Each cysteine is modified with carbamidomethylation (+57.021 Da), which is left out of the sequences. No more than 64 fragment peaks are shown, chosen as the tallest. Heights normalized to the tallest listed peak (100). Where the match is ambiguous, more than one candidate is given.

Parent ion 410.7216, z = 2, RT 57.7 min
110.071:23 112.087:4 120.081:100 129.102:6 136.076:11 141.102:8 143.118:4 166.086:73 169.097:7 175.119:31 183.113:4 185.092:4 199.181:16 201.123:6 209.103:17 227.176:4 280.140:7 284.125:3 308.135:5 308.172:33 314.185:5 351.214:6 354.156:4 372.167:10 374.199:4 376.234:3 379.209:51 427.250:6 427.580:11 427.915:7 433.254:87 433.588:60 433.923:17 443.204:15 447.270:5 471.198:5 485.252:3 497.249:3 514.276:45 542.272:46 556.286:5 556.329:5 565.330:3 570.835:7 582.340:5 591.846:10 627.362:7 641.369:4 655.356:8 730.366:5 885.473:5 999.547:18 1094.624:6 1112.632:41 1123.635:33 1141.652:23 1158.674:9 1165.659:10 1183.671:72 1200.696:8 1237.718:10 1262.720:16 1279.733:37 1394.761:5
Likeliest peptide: VAHAYLF [very likely]
PTMs: none
Theoretical neutral mass: 819.4279 Da
Precursor mass error: +0.9 ppm
Explained intensity: 40%
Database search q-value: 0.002
Neutral mass: 819.429 Da
Peak assignments:
110.071 23 Imm-H
112.087 4 n/a
120.081 100 Imm-F
129.102 6 n/a
136.076 11 Imm-Y
141.102 8 n/a
143.118 4 a(2)
166.086 73 y(1)
169.097 7 n/a
175.119 31 n/a
183.113 4 n/a
185.092 4 n/a
199.181 16 n/a
201.123 6 n/a
209.103 17 n/a
227.176 4 n/a
280.140 7 AHA internal
284.125 3 n/a
308.135 5 n/a
308.172 33 b(3)
314.185 5 n/a
351.214 6 a(4)
354.156 4 n/a
372.167 10 HAY internal
374.199 4 n/a
376.234 3 n/a
379.209 51 b(4)
427.250 6 n/a
427.580 11 n/a
427.915 7 n/a
433.254 87 n/a
433.588 60 n/a
433.923 17 n/a
443.204 15 AHAY internal
447.270 5 n/a
471.198 5 n/a
485.252 3 HAYL internal
497.249 3 n/a
514.276 45 a(5)
542.272 46 b(5)
556.286 5 n/a
556.329 5 n/a
565.330 3 n/a
570.835 7 n/a
582.340 5 n/a
591.846 10 n/a
627.362 7 a(6)
641.369 4 n/a
655.356 8 b(6)
730.366 5 n/a
885.473 5 n/a
999.547 18 n/a
1094.624 6 n/a
1112.632 41 n/a
1123.635 33 n/a
1141.652 23 n/a
1158.674 9 n/a
1165.659 10 n/a
1183.671 72 n/a
1200.696 8 n/a
1237.718 10 n/a
1262.720 16 n/a
1279.733 37 n/a
1394.761 5 n/a

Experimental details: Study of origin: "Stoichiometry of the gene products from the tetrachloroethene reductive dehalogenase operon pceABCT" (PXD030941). Protease: trypsin. Source instrument: Orbitrap Exploris 480.